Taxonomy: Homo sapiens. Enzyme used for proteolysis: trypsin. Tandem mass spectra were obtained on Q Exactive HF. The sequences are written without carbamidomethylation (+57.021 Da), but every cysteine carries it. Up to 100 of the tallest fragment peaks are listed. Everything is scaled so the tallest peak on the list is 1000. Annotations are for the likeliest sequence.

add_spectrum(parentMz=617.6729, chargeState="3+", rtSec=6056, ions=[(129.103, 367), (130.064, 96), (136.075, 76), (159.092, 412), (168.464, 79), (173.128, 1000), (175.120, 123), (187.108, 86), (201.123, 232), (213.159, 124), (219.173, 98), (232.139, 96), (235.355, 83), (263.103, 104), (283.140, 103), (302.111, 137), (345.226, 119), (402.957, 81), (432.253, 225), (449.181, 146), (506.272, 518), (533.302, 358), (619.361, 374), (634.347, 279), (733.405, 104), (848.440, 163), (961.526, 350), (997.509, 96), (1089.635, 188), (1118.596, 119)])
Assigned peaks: 175.12 [y1]; 232.14 [y2]; 345.23 [y3]; 432.25 [y4]; 533.30 [y5]; 634.35 [y6]; 848.44 [y8]; 961.53 [y9]; 1089.64 [y10]; 201.12 [b2]; 1118.60 [b9]; 173.13 [a2]; 263.10 [DF internal]; 302.11 [WD internal]; 449.18 [WDF internal]; 159.09 [Imm-W]
First choice: SLWDFLKLDVTTSIGR (99%)
Mods: none
Calculated mass: 1849.9938 Da
Mass error: +1.7 ppm
Cleavages seen: 11 of 15
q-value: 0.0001
Source protein: Apolipoprotein B-100 (APOB, P04114)
Residues: 3683-3698
Residues whose order the peaks leave open: S1-L2, W3-L6